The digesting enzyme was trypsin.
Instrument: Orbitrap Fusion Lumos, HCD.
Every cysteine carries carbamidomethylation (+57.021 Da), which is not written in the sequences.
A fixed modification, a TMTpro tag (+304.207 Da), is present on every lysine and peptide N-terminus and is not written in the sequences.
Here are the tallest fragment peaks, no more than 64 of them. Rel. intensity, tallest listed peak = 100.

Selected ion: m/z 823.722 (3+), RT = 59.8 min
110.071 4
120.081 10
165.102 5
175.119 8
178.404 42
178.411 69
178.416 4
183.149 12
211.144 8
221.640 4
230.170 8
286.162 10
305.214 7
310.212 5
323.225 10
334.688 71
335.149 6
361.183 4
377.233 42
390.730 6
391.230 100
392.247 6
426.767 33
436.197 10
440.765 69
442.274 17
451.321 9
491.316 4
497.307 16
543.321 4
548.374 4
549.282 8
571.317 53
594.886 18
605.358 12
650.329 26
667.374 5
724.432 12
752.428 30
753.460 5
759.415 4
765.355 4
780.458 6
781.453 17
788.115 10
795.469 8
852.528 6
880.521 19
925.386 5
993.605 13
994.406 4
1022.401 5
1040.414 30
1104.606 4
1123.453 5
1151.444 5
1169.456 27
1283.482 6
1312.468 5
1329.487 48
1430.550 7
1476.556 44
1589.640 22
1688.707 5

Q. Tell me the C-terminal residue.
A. R (arginine).

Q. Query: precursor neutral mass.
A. The neutral mass is 2468.144 Da, from (m/z − 1.00728) × 3.

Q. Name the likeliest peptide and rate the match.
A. HEPLVLFCES[Formyl]CDTLTCR, probability 0.90

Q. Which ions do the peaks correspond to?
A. y1 at 175.119, y2 at 335.149, y3 at 436.197, y4 at 549.282, y5 at 650.329, y6 at 765.355, y7 at 925.386, y8 at 1040.414, y9 at 1169.456, y10 at 1329.487, y11 at 1476.556, y12 at 1589.640, y13 at 1688.707, b1 at 442.274, b1++ at 221.640, b2 at 571.317, b2++ at 286.162, b3++ at 334.688, b4 at 781.453, b4++ at 391.230, b5 at 880.521, b5++ at 440.765, b6 at 993.605, b6++ at 497.307, y8-H2O at 1022.401, y9-H2O at 1151.444, y10-NH3 at 1312.468, a2 at 543.321, a4 at 753.460, a5 at 852.528, int PL-CO at 183.149, int PL at 211.144, int PLV at 310.212, H immonium at 110.071, F immonium at 120.081, cleaved tag at 305.214

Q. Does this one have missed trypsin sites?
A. No, none.

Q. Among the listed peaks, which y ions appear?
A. y1, y2, y3, y4, y5, y6, y7, y8, y9, y10, y11, y12 and y13.